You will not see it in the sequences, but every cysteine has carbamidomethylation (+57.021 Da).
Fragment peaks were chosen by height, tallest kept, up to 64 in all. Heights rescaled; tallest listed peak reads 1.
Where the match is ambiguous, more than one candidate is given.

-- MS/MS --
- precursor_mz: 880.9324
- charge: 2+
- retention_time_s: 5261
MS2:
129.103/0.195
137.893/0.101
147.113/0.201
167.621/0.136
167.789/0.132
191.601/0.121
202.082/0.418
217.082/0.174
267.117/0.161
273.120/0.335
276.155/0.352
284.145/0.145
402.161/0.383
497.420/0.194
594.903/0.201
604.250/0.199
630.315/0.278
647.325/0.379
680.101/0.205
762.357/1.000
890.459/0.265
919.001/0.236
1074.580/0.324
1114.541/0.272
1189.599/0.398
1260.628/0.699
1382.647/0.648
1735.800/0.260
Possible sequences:
* SNAEVADALKN(deam)ELEEK 99%
PTMs: deamidation on N11; Chemical formula: C73H121N19O31; Explained intensity: 62%; Backbone bonds with an ion: 11 of 15; Neutral mass: 1759.850 Da; Order not fixed by the main ion series: S1-N2, A8-L9, E12-E14
Assignments: 129.10 (y1-H2O+); 147.11 (y1+); 202.08 (b2+); 273.12 (b3+); 276.16 (y2+); 402.16 (b4+); 647.33 (y5+); 762.36 (y6+); 890.46 (y7+); 1074.58 (y9+); 1114.54 (b11+); 1189.60 (y10+); 1260.63 (y11+)

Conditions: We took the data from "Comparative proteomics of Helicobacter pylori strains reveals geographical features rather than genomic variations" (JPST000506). Experimental condition: organism: Helicobacter pylori. Enzyme: trypsin.